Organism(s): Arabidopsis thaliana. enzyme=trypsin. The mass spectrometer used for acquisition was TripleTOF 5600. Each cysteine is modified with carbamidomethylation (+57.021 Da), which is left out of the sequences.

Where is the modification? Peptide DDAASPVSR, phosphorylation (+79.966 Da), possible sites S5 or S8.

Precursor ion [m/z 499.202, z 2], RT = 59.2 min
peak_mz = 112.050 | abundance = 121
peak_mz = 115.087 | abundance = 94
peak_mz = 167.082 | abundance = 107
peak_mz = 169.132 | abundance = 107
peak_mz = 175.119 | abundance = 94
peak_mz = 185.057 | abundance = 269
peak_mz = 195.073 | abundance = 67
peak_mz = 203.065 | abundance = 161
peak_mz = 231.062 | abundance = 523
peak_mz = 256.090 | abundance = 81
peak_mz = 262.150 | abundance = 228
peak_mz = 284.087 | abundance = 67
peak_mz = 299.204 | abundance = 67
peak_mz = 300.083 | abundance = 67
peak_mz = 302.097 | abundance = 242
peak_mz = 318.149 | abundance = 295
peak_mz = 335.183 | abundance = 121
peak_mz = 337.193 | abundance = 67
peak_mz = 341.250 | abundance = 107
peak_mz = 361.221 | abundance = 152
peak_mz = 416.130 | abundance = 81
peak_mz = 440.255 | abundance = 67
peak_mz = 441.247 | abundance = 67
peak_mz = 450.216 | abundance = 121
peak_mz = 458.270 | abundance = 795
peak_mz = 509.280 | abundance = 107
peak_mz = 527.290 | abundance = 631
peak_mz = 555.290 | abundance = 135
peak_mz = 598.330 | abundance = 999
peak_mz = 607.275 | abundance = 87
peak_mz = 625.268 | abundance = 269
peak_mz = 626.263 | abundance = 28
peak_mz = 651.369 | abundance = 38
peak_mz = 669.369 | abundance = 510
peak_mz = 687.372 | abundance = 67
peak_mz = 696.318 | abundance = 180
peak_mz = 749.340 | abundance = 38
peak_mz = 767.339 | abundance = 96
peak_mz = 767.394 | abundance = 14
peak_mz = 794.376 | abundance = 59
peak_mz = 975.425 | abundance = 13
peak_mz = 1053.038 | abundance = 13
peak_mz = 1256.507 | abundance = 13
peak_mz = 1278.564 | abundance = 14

DDAAS(ph)PVSR, with S5 as the site. When tested against y2 at 262.150, y3 at 361.221 and y4 at 458.270, the placement at S5 holds and the placement at S8 does not.

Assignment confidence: 99%
Annotated peaks: 175.119 -> y1; 262.150 -> y2; 361.221 -> y3; 458.270 -> y4; 625.268 -> y5; 696.318 -> y6; 767.339 -> y7; 231.062 -> b2; 302.097 -> b3; 440.255 -> y4-H2O; 441.247 -> y4-NH3; 527.290 -> y5-H3PO4; 598.330 -> y6-H3PO4; 669.369 -> y7-H3PO4; 749.340 -> y7-H2O; 335.183 -> y7-H3PO4++; 284.087 -> b3-H2O; 203.065 -> a2; 450.216 -> prec-H3PO4++